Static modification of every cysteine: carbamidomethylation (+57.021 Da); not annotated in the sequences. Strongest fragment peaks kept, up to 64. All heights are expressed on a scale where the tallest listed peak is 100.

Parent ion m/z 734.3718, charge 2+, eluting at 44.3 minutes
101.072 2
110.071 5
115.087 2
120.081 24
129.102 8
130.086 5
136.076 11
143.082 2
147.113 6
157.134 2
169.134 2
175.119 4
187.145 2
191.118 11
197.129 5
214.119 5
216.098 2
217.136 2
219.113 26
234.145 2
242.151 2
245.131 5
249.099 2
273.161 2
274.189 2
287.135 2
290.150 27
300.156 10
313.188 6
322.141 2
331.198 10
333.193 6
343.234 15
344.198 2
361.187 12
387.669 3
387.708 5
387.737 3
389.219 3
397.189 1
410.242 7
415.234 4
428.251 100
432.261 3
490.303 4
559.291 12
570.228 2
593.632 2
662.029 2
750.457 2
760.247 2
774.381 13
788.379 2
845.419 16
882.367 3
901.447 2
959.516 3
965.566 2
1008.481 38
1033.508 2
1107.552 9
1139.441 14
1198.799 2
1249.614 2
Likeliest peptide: FAAAVYASQMPPSK [high]
PTMs: none; Formula: C67H102N16O19S; Bond coverage: 11 of 13; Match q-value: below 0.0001; Source protein: Beta-galactosidase (lacZ, A0A0B7GXG2); Location: 549-562; Precursor neutral mass: 1466.729 Da
Interpreted peaks:
- Imm-Q, 101.072
- int. AA-CO, 115.087
- Imm-F, 120.081
- y1-H2O+, 129.102
- y1-NH3+, 130.086
- Imm-Y, 136.076
- int. AA, 143.082
- y1+, 147.113
- a2+, 191.118
- int. AAA, 214.119
- int. SQ, 216.098
- b2+, 219.113
- y2+, 234.145
- int. AAV, 242.151
- int. ASQ, 287.135
- b3+, 290.150
- y3-H2O+, 313.188
- int. YAS, 322.141
- y3+, 331.198
- a4+, 333.193
- b4+, 361.187
- y4-H2O+, 410.242
- y4+, 428.251
- y5+, 559.291
- y7+, 774.381
- y8+, 845.419
- y9+, 1008.481
- y10+, 1107.552
- y12+, 1249.614

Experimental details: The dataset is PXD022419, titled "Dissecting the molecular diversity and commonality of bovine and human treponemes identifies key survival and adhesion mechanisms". Sample conditions: organism: Treponema phagedenis; material: cell pellet. For digestion, trypsin was used. The instrument was Q Exactive.